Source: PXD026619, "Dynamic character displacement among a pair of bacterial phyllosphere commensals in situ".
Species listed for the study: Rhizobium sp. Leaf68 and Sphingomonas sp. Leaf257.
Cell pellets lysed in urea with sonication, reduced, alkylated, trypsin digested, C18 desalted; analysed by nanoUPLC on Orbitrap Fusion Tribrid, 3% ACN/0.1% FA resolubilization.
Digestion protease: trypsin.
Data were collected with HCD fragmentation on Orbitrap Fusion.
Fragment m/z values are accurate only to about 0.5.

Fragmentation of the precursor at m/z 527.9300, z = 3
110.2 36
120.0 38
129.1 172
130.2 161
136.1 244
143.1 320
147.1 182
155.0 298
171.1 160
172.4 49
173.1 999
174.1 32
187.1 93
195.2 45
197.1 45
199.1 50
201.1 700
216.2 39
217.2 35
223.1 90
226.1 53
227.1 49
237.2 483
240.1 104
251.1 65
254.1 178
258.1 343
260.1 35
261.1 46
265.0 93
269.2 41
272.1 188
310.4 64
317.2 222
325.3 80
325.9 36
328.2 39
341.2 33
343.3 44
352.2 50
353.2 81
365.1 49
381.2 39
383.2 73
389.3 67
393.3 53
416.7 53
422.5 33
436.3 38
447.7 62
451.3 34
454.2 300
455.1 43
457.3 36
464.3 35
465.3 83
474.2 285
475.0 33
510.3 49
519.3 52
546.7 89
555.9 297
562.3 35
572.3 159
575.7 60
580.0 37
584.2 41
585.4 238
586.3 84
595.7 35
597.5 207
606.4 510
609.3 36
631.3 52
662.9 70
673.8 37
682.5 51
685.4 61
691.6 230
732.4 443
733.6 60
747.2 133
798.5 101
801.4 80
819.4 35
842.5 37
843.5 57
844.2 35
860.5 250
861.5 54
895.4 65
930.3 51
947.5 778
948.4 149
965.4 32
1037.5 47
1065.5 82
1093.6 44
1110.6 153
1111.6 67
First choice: AEGLTYSQFMHGLK 0.99
Molecular formula: C71H108N18O21S
Monoisotopic mass: 1580.7657 Da
Precursor mass error: +1.6 ppm
Bonds covered: 12 of 13
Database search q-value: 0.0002
Measured neutral mass: 1580.768 Da
Matched peaks: {"y1-H2O": 129.1, "imm. Y": 136.1, "y1": 147.1, "a2": 173.1, "b2": 201.1, "b3-H2O": 240.1, "b3": 258.1, "y2": 260.1, "y3": 317.2, "y4": 454.2, "y4 13C": 455.1, "y8-H2O^2": 465.3, "y8^2": 474.2, "y9^2 or b10-H2O^2": 555.9, "y5": 585.4, "y5 13C": 586.3, "y10-H2O^2": 597.5, "y10^2": 606.4, "y11^2": 662.9, "y12^2": 691.6, "y6": 732.4, "y6 13C": 733.6, "y7": 860.5, "y7 13C": 861.5, "y8": 947.5, "y8 13C": 948.4, "y9": 1110.6, "y9 13C": 1111.6}